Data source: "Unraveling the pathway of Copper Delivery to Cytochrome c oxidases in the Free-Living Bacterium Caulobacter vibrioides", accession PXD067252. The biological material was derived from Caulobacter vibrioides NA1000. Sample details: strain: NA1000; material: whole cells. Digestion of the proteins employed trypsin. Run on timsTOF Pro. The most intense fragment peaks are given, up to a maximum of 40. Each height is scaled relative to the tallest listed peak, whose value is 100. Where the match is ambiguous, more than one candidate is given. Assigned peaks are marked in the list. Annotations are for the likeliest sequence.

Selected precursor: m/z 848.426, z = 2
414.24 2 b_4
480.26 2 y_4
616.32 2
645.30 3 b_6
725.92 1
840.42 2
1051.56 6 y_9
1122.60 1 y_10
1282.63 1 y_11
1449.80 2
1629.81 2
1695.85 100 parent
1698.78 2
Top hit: KLGDC[Carbamidomethyl]APVFLDFTRG (fairly confident, 90%)
Theoretical neutral mass: 1694.8450 Da | Cleavages seen: 4 of 14 | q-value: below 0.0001 | Source protein: tRNA (guanine-N(7)-)-methyltransferase (trmB, B8GX04) | Protein positions: 212-226 | Species: Caulobacter vibrioides | Neutral mass: 1694.837 Da